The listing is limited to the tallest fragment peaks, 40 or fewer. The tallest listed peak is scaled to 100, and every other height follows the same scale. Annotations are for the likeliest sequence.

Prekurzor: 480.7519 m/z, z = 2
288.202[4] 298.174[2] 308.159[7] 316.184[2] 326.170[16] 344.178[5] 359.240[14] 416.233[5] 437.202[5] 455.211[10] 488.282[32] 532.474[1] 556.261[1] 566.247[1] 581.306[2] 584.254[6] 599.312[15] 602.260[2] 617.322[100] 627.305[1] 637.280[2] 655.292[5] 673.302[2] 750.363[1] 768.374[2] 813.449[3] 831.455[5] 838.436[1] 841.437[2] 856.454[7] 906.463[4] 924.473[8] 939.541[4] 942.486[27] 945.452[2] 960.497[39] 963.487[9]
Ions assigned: 288.202 (y_2); 316.184 (a_2); 326.170 (b_2-H2O); 344.178 (b_2); 359.240 (y_3); 416.233 (y_6 2+); 455.211 (b_3-H2O); 488.282 (y_4); 584.254 (b_4-H2O); 599.312 (y_5-H2O); 602.260 (b_4); 617.322 (y_5); 655.292 (b_5-H2O); 673.302 (b_5); 768.374 (b_6-H2O); 813.449 (y_6-H2O); 831.455 (y_6); 960.497 (prec)
Match: EK(hib)EEAIR, 90%
Monoisotopic mass: 959.4924 Da
Explained intensity: 75%
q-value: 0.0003
Source protein: Epidermal growth factor receptor substrate 15-like 1 (Eps15l1, Q60902)
Protein positions: 407-413
Measured neutral mass: 959.489 Da
Stretches of unproven order: I6-R7

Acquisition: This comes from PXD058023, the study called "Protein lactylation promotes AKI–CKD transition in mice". In terms of species, the sample is from Mus musculus. Sample details: material: kidney. Cleavage enzyme: trypsin. Tandem mass spectra were obtained on timsTOF Pro. The peak lists were processed by MaxQuant, which moves fragments of known charge to their 1+ m/z.